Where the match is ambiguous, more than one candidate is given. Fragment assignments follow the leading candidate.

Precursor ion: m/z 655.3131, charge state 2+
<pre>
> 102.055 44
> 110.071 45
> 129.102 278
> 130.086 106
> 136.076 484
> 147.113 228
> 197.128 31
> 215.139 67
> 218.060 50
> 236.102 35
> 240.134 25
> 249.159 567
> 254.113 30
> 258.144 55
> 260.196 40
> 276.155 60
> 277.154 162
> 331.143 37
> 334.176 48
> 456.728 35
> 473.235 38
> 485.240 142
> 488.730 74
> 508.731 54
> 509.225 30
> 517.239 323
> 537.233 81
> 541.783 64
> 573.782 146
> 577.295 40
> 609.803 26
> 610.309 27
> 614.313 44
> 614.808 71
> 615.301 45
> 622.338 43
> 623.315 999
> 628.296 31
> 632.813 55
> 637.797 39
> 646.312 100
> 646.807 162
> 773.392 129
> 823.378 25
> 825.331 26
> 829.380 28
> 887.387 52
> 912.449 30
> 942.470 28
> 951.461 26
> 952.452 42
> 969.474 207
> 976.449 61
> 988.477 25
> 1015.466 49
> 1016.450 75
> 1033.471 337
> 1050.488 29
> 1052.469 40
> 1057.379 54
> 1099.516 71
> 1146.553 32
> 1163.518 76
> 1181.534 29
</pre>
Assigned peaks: 147.113 y(1)+, 276.155 y(2)+, 537.233 y(4)+, 976.449 y(8)+, 488.730 y(8)++, 1033.471 y(9)+, 517.239 y(9)++, 1146.553 y(10)+, 573.782 y(10)++, 277.154 b(2)+, 334.176 b(3)+, 773.392 b(7)+, 1163.518 b(10)+, 129.102 y(1)-H2O+, 130.086 y(1)-NH3+, 258.144 y(2)-H2O+, 473.235 y(4)-CH4SO+, 912.449 y(8)-CH4SO+, 456.728 y(8)-CH4SO++, 969.474 y(9)-CH4SO+, 1015.466 y(9)-H2O+, 485.240 y(9)-CH4SO++, 541.783 y(10)-CH4SO++, 508.731 b(9)-H2O++, 509.225 b(9)-NH3++, 1099.516 b(10)-CH4SO+, 249.159 a(2)+, 623.315 parent-CH4SO++, 646.312 parent-H2O++, 102.055 Imm-E, 136.076 Imm-Y
Candidate: YLGPARDNM(+15.99)EK
P(correct): 99%
Not ruled out: n/a
PTMs: oxidation on M9 | Formula: C55H88N16O19S | Mass error: -1.2 ppm | Cleavages seen: 6 of 10 | Precursor neutral mass: 1308.612 Da

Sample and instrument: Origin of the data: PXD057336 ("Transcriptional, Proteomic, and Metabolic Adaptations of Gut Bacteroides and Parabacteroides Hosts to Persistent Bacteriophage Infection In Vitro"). Proteolysis was carried out with trypsin. Instrument used: Orbitrap Exploris 480. Fragmentation used: HCD.